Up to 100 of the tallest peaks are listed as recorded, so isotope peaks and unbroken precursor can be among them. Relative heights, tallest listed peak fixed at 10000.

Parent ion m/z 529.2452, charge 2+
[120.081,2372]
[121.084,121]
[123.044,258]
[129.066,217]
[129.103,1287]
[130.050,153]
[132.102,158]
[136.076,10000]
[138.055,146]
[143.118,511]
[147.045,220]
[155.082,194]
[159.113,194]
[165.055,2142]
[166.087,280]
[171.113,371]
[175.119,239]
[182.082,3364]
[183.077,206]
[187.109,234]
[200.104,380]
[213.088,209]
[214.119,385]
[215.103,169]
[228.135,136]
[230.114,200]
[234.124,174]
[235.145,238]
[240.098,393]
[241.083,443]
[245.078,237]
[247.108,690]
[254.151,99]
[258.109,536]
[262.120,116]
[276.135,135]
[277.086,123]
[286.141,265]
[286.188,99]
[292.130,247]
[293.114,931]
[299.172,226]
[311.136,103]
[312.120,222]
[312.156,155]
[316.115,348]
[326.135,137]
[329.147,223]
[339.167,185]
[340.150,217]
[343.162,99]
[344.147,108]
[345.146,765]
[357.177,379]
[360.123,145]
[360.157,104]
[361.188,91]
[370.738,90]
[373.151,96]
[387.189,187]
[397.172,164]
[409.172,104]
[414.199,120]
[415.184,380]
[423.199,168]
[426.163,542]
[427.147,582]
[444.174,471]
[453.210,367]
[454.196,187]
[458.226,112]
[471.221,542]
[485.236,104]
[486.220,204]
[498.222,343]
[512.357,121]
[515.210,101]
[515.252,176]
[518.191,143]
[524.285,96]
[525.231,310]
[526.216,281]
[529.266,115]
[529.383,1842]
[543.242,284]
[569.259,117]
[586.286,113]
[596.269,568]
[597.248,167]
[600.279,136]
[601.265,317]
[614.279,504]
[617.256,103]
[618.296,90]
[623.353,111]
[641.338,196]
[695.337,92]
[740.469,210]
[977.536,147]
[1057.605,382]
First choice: QAEDVAVYY
P(correct): 99%
Lower-ranked matches: none
Mods: none
Elemental formula: C48H68N10O17
Precursor error: -0.5 ppm
Backbone bonds with an ion: 7 of 8
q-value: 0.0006
Order taken from the database: Q1-A2
Peak assignments:
ion	m/z
y1	182.082
y2	345.146
y4	515.252
b2	200.104
b3	329.147
b4	444.174
b5	543.242
b6	614.279
b2-NH3	183.077
b3-H2O	311.136
b3-NH3	312.120
b4-H2O	426.163
b4-NH3	427.147
b5-H2O	525.231
b5-NH3	526.216
b6-H2O	596.269
b6-NH3	597.248
b7-H2O	695.337
a6	586.286
int(VA-CO)	143.118
int(VA)	171.113
int(DV-CO)	187.109
int(DV)	215.103
int(ED)	245.078
int(DVA)	286.141
int(AED)	316.115
int(EDV-H2O)	326.135
int(EDV)	344.147
int(AEDV)	415.184
immonium Y	136.076

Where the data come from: Species of origin: Homo sapiens. The sample: material: lung tumor tissue; clinical group: non-small cell lung carcinoma; extract: MHC class I immunoprecipitation (W6/32), eluted peptides. Digestion: none; peptides measured without protease treatment. Acquisition instrument: orbitrap.